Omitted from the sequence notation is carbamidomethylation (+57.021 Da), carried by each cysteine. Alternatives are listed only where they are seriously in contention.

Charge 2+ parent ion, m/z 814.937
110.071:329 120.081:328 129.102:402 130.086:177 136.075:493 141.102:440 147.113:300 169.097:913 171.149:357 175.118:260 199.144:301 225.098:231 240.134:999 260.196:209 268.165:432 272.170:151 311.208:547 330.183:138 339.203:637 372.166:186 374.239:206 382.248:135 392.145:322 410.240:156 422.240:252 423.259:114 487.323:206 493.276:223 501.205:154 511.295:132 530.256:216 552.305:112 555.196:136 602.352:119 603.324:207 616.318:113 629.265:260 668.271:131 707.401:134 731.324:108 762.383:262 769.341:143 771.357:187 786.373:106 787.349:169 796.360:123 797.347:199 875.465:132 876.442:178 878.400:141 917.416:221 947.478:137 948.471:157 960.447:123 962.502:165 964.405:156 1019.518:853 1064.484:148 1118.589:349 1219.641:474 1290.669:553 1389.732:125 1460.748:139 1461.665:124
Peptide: APAVATVGSICDLNLK (99%)
PTMs: only the fixed ones | Molecular formula: C70H121N19O23S | Calculated mass: 1627.8603 Da | Bond coverage: 14 of 15 | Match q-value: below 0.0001 | Taxon: Mus musculus
Fragment annotation: {"147.113": "y1", "260.196": "y2", "374.239": "y3", "487.323": "y4", "602.352": "y5", "762.383": "y6", "875.465": "y7", "962.502": "y8", "1019.518": "y9", "1118.589": "y10", "1219.641": "y11", "1290.669": "y12", "1389.732": "y13", "169.097": "b2", "240.134": "b3", "339.203": "b4", "410.240": "b5", "129.102": "y1-H2O", "130.086": "y1-NH3", "493.276": "b6-H2O", "141.102": "a2", "311.208": "a4", "382.248": "a5", "268.165": "internal-PAV"}

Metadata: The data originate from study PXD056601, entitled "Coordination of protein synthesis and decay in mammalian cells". Origin (species): Mus musculus. Proteins were digested with trypsin. MS instrument: Orbitrap Exploris 480 | fragmentation: HCD.